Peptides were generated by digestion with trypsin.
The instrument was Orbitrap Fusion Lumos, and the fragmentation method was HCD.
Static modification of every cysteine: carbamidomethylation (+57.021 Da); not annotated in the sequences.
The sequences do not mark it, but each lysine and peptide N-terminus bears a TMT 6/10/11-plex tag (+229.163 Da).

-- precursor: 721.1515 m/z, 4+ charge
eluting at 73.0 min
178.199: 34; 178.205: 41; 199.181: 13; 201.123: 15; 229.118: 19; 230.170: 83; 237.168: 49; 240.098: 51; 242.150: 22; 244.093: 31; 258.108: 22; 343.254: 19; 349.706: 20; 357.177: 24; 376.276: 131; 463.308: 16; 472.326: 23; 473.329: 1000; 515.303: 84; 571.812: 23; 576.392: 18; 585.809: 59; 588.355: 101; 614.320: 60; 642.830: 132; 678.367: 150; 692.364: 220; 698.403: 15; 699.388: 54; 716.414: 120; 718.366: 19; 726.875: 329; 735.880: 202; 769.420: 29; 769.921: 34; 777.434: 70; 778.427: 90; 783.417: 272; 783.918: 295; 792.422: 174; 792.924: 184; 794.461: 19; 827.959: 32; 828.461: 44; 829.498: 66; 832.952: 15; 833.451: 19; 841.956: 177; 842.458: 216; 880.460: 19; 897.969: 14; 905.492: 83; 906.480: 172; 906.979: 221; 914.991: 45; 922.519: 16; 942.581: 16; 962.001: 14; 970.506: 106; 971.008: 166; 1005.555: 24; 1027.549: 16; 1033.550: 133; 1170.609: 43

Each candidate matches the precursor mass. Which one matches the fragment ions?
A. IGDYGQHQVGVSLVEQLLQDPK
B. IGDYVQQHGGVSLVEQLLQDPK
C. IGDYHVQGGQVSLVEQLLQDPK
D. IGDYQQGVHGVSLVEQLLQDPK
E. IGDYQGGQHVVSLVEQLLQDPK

It's B: IGDYVQQHGGVSLVEQLLQDPK.

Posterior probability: 99%
Marked peaks:
201.123	internal SL
229.118	internal VE
230.170	cleaved tag
237.168	y2 2+
240.098	internal EQ-H2O
242.150	internal QL
244.093	internal QD
258.108	internal EQ
343.254	b1
349.706	y4-H2O 2+
357.177	internal VEQ
376.276	y1
473.329	y2
515.303	b3
585.809	b8 2+
588.355	y3
614.320	b9 2+
642.830	b10 2+
678.367	b4
692.364	b11 2+
698.403	y4-H2O
699.388	y4-NH3
716.414	y4
726.875	b12-H2O 2+
735.880	b12 2+
777.434	b5
783.417	b13-H2O 2+
783.918	b13-H2O 2+ 13C
792.422	b13 2+
792.924	b13 2+ 13C
829.498	y5
832.952	b14-H2O 2+
833.451	b14-NH3 2+
841.956	b14 2+
842.458	b14 2+ 13C
897.969	b15-NH3 2+
905.492	b6
906.480	b15 2+
906.979	b15 2+ 13C
942.581	y6
962.001	b16-NH3 2+
970.506	b16 2+
971.008	b16 2+ 13C
1005.555	a7
1033.550	b7
1170.609	b8